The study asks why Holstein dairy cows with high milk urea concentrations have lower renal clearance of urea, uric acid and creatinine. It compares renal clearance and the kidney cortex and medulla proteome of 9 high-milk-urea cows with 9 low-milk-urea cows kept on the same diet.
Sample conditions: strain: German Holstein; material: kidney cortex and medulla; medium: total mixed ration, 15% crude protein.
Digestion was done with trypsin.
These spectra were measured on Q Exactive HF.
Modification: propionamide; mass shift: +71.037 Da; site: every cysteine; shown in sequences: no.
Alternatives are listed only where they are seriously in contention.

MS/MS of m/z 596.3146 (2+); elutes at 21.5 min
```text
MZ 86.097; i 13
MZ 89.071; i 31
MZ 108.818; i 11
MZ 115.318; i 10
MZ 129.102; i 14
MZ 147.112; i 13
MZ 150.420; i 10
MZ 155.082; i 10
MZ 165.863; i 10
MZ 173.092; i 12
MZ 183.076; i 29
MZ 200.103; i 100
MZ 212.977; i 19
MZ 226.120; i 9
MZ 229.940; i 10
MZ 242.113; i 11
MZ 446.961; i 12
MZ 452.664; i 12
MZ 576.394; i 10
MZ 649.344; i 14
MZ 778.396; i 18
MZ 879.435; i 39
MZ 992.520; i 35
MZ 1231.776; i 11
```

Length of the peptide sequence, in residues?
11 residues long.

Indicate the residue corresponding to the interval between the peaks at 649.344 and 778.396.
Peak-to-peak difference 129.052; matches glutamate (E), residue mass 129.043.

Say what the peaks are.
| m/z | ion |
|---|---|
| 147.11 | y1 +K |
| 649.34 | y6 |
| 778.40 | y7 +E |
| 879.44 | y8 +T |
| 992.52 | y9 +L |
| 200.10 | b2 +AQ |
| 129.10 | y1-H2O |
| 183.08 | b2-NH3 |
| 86.10 | imm(L/I) |

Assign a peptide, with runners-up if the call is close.
AQLTETNSSIK [0.99]

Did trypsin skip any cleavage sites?
Count: 0.

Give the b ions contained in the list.
b2.